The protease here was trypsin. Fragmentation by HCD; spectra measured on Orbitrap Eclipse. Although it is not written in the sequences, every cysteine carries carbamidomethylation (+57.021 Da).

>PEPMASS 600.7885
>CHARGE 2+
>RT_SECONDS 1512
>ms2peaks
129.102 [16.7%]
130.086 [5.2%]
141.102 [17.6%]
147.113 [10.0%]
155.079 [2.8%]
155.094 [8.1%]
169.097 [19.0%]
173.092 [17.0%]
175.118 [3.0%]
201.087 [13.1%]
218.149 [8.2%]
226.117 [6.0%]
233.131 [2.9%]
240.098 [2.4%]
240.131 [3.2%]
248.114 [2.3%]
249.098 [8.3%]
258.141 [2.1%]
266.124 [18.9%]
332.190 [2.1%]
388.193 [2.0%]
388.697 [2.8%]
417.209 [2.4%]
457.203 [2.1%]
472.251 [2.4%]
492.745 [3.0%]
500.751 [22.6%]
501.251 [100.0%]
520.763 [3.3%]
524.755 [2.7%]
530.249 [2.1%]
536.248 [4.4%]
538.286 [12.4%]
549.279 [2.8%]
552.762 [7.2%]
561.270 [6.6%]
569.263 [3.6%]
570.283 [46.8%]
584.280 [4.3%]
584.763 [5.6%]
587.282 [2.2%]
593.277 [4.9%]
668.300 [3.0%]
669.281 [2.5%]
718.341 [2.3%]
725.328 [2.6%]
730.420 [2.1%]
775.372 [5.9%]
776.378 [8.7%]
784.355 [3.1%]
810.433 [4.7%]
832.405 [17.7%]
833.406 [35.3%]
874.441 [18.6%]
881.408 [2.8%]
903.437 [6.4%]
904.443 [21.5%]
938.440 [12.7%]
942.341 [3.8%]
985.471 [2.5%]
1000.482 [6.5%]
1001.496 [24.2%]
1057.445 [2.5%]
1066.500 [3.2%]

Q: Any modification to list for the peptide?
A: No, none to report.

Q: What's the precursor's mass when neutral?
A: First m/z − 1.00728, then × 2: 1199.562 Da.

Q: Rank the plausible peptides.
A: AEPAGPETTEAK, probability 99%

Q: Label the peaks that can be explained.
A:
| m/z | ion |
|---|---|
| 147.11 | y1 |
| 218.15 | y2 |
| 549.28 | y5 |
| 775.37 | y7 |
| 388.19 | y7(2+) |
| 832.41 | y8 |
| 903.44 | y9 |
| 1000.48 | y10 |
| 500.75 | y10(2+) |
| 201.09 | b2 |
| 129.10 | y1-18 |
| 130.09 | y1-17 |
| 173.09 | a2 |

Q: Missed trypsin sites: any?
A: No.

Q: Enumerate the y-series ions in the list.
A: y1, y2, y5, y7, y8, y9 and y10.

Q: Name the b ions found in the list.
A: b2.

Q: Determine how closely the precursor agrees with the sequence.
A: Against the calculated m/z of 600.7908, the error is -3.8 ppm.